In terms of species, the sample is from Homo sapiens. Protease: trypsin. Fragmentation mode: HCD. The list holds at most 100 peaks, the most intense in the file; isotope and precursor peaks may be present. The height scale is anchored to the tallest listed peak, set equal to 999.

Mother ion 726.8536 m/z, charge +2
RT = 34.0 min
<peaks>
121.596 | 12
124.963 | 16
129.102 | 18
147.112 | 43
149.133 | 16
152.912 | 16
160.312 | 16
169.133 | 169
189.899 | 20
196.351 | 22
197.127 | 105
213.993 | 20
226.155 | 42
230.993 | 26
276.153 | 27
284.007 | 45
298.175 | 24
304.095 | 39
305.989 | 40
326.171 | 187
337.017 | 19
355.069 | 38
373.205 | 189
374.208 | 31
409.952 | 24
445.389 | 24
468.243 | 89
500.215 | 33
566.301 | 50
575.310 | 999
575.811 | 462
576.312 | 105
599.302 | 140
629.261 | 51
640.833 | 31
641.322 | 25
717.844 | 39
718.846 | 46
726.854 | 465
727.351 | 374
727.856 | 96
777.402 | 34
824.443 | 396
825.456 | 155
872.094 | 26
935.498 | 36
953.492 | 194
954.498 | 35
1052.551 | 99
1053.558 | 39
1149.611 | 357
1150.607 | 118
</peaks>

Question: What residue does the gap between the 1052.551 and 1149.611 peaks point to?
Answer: The two peaks differ by 97.060; this matches proline (P), residue mass 97.053.

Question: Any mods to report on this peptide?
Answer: The answer is yes: deamidation on N1.

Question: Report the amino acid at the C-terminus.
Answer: Lysine (K)

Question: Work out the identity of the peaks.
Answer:
147.112 y1
276.153 y2
373.205 y3
599.302 y5
824.443 y7
953.492 y8
1052.551 y9
1149.611 y10
575.310 y10 2+
640.833 y11 2+
304.095 b3
500.215 b5
629.261 b6
129.102 y1-H2O
468.243 y8-H2O 2+
566.301 y10-H2O 2+
717.844 parent-H2O 2+
726.854 parent 2+
169.133 int. PV-CO
197.127 int. PV
226.155 int. PK
326.171 int. PVE
374.208 y3 isotope
575.811 y10 2+ isotope
576.312 y10 2+ 2nd isotope
727.351 parent 2+ isotope
727.856 parent 2+ 2nd isotope
954.498 y8 isotope
1053.558 y9 isotope
1150.607 y10 isotope

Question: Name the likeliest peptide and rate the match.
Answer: N[Deamidated]GMPVEPKPEPEK - secure, 99%

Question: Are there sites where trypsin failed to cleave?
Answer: Zero missed sites.

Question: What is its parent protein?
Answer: Nuclear receptor coactivator 4 (NCOA4, Q13772), residues 440 to 452.